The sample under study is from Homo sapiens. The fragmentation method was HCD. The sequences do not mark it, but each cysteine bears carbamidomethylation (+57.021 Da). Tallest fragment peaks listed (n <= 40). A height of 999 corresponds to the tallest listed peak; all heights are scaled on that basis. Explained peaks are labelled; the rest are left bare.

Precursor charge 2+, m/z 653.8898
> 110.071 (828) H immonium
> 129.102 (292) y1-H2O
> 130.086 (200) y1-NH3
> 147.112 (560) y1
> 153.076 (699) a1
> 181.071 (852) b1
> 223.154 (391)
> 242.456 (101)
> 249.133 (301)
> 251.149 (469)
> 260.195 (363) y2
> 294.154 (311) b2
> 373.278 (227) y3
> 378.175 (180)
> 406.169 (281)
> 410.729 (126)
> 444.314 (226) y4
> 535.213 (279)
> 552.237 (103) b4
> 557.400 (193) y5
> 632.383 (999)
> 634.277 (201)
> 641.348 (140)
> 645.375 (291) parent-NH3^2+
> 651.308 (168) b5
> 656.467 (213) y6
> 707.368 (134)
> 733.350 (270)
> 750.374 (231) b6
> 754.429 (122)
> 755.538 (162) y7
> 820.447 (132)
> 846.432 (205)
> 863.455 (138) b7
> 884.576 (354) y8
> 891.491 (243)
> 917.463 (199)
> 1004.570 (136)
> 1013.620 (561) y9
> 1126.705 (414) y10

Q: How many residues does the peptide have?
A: It contains 11 residues.

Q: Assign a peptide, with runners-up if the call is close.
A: [Carbamyl]-HLEEVVLALLK - very high

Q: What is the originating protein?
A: Annexin A1 (ANXA1, P04083), residues 103 to 113.

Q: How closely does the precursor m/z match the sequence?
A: Computed m/z 653.8901, giving -0.5 ppm error.

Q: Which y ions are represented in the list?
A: y1, y2, y3, y4, y5, y6, y7, y8, y9 and y10.

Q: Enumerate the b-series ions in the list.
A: b1, b2, b4, b5, b6 and b7.